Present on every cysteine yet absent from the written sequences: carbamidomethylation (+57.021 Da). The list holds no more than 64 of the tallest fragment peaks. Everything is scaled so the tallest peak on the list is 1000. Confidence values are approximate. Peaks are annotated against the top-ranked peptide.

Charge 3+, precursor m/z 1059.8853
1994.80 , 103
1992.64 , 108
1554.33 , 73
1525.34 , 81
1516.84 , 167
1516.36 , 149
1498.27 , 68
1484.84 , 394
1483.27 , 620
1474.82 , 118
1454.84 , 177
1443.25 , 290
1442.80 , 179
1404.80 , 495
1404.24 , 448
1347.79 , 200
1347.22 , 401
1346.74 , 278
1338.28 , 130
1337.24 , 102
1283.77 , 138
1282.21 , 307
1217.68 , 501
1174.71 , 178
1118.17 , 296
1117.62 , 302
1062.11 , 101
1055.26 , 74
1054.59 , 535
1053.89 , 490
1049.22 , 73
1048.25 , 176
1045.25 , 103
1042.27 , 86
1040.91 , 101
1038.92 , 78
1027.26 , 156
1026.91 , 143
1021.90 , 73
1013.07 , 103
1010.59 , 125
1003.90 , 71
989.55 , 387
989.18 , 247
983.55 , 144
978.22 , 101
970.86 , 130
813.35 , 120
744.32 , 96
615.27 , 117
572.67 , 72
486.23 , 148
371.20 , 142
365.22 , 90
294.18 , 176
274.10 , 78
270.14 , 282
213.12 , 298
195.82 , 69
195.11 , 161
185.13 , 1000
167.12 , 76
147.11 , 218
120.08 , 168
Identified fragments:
- 147.11: y1
- 294.18: y2
- 365.22: y3
- 1117.62: y20++
- 1217.68: y22++
- 1282.21: y23++
- 1346.74: y24++
- 1404.24: y25++
- 1483.27: y27++
- 989.18: y27+++
- 213.12: b2
- 270.14: b3
- 371.20: b4
- 486.23: b5
- 615.27: b6
- 744.32: b7
- 195.11: b2-H2O
- 813.35: b8-H2O
- 185.13: a2
- 1053.89: parent-H2O+++
- 274.10: GTD internal
- 120.08: immonium F
Best match: [+42.0106]-GLGTDEESILTLLTSRSNAQRQEISAAFK
Reliability: highly likely
Mods: acetylation on the N-terminus
Monoisotopic mass: 3176.6313 Da
Mass error: +0.9 ppm
Matched intensity: 48%
Protein match: Annexin A5 (ANXA5, P08758)
Taxon: Homo sapiens

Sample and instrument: The origin of the sample is Homo sapiens. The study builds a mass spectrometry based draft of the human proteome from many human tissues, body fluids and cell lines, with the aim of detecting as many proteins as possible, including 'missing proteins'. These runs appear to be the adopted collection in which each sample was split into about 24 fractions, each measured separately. The digestion used trypsin. Fragmentation was carried out by HCD.